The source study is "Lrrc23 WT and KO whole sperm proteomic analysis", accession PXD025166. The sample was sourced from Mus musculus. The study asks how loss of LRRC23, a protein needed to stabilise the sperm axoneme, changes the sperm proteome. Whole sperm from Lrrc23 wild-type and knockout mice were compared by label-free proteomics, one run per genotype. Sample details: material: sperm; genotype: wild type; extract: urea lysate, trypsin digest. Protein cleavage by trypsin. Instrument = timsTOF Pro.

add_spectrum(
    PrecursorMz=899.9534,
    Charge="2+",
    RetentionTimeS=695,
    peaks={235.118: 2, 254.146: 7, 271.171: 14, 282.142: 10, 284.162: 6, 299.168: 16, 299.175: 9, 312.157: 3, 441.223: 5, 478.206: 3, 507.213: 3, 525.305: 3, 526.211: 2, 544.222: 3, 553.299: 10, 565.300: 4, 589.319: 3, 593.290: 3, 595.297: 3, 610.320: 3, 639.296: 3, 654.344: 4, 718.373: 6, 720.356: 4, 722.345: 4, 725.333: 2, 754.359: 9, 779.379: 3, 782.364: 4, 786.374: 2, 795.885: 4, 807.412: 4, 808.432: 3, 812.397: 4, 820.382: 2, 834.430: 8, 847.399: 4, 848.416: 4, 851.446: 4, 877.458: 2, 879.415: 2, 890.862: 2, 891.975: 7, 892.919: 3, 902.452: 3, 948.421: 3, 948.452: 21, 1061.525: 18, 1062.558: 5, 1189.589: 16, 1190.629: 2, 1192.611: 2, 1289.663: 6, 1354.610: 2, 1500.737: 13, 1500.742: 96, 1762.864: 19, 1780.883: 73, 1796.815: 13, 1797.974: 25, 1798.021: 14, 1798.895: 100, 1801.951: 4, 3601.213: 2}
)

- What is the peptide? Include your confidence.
  (cam)-QLPDVQLTEEEEAIK (90%)

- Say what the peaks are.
  precursor 1798.895
y13 1500.742
y8 948.452
y9 1061.525
b2 299.168
y10 1189.589
a2 271.171
b2-NH3 282.142
int PDVQL 553.299
b7-NH3 834.430
y6 718.373
int PDVQLT 654.344
b7 851.446
y7 847.399
b6-H2O 720.356
y14++ 807.412
b5-NH3 593.290
b5 610.320
y5 589.319
y10++ 595.297

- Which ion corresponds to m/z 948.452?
  Peak at m/z 948.452, assigned y8: the last 8 residues (TEEEEAIK), charge 1+.